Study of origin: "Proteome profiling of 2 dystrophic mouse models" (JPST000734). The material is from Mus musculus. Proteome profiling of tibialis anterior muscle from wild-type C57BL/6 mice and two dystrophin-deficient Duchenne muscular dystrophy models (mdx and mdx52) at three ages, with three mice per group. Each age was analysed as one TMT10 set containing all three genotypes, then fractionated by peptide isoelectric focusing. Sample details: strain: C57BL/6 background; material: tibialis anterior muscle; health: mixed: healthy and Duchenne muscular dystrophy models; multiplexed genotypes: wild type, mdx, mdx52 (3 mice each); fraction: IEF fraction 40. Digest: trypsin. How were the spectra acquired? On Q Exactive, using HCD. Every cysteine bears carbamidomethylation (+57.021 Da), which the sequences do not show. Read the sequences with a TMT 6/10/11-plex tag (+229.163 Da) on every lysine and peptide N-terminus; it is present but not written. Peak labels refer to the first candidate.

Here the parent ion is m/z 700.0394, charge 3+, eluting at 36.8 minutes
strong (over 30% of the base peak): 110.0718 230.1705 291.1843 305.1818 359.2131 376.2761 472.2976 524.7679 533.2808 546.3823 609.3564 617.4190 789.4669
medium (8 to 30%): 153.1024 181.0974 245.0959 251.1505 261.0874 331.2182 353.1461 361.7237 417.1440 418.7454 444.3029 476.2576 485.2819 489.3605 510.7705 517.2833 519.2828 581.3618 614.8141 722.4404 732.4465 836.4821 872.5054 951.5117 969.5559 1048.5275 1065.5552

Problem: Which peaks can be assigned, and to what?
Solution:
mz,ion
110.0718,imm(H)
230.1705,whole tag
245.0959,PM[Oxidation] internal
251.1505,LH internal
305.1818,b3²⁺
331.2182,a1
359.2131,b1
361.7237,b4²⁺
376.2761,y1
417.1440,PM[Oxidation]GD internal
418.7454,b5²⁺
444.3029,a2
472.2976,b2
476.2576,b6²⁺
485.2819,y8-CH4SO²⁺
489.3605,y2
517.2833,y8²⁺
524.7679,b7-NH3²⁺
533.2808,b7²⁺
546.3823,y3
581.3618,a3
609.3564,b3
617.4190,y4
722.4404,b4
732.4465,y5
789.4669,y6
836.4821,b5
872.5054,y7-CH4SO
951.5117,b6
969.5559,y8-CH4SO
1048.5275,b7-NH3
1065.5552,b7

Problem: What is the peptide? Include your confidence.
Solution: ELHLNDNPM[Oxidation]GDAGLK
Assignment confidence: 0.99
Competing matches: none close

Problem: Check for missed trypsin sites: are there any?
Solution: No.

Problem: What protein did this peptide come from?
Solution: Ribonuclease inhibitor (Rnh1, Q91VI7), residues 112 to 126.